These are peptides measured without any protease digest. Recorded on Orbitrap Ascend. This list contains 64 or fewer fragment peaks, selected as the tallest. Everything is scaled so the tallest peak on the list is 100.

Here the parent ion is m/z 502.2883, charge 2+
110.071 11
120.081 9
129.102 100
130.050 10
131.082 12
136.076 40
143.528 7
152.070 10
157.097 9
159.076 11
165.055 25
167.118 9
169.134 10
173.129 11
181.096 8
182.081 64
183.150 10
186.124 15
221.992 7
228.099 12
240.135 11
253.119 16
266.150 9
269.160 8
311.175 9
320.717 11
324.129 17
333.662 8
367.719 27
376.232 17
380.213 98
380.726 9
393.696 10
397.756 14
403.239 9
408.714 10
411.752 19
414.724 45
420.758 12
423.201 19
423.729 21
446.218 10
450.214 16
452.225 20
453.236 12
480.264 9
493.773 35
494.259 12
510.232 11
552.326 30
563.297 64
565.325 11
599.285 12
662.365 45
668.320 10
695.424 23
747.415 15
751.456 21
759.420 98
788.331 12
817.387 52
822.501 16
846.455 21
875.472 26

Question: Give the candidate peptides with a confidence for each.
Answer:
1. KQRPLQAY (prob. 0.99)

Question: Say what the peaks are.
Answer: 136.076 = imm(Y), 182.081 = y1, 240.135 = b2-NH3, 253.119 = y2, 367.719 = b6-NH3^2, 376.232 = b6^2, 403.239 = b7-NH3^2, 411.752 = b7^2, 493.773 = prec-NH3^2, 494.259 = y4, 747.415 = y6, 751.456 = b6, 822.501 = b7, 875.472 = y7

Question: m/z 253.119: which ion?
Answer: m/z 253.119, ion y2, the last 2 residues (AY), charge 1+.